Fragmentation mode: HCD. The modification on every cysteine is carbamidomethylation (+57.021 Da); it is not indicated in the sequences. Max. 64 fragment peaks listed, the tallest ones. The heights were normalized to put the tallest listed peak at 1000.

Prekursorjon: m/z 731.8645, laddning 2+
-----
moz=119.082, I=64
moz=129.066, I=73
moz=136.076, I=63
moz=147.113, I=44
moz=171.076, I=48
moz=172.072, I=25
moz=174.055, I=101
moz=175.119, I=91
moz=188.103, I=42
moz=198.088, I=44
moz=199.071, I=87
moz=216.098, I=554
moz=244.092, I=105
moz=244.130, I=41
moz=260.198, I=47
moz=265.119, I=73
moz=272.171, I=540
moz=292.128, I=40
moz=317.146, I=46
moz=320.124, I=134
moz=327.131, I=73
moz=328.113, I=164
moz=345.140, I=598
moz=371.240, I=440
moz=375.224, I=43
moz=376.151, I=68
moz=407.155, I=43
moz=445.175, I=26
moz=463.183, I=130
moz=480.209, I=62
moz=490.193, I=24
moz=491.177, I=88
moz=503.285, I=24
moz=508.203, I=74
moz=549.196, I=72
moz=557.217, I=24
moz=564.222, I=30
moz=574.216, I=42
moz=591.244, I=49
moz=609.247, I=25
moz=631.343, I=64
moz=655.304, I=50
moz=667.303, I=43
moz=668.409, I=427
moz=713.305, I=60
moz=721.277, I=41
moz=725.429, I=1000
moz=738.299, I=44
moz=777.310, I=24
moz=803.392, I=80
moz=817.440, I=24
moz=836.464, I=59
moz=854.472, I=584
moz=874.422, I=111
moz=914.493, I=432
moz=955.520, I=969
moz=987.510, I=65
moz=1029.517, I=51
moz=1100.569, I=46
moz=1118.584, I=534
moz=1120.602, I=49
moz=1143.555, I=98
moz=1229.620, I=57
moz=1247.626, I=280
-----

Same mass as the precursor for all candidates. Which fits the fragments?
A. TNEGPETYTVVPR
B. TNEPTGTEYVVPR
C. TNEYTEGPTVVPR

Selected: C, TNEYTEGPTVVPR.

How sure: 0.99
Peak assignments:
| m/z | ion |
|---|---|
| 175.12 | y1 |
| 272.17 | y2 |
| 371.24 | y3 |
| 668.41 | y6 |
| 725.43 | y7 |
| 854.47 | y8 |
| 955.52 | y9 |
| 1118.58 | y10 |
| 1247.63 | y11 |
| 216.10 | b2 |
| 345.14 | b3 |
| 508.20 | b4 |
| 609.25 | b5 |
| 738.30 | b6 |
| 836.46 | y8-H2O |
| 1100.57 | y10-H2O |
| 1229.62 | y11-H2O |
| 198.09 | b2-H2O |
| 199.07 | b2-NH3 |
| 327.13 | b3-H2O |
| 328.11 | b3-NH3 |
| 490.19 | b4-H2O |
| 491.18 | b4-NH3 |
| 591.24 | b5-H2O |
| 777.31 | b7-H2O |
| 188.10 | a2 |
| 317.15 | a3 |
| 480.21 | a4 |
| 244.09 | internal NE |
| 265.12 | internal YT |
| 407.16 | internal NEY |
| 136.08 | Imm-Y |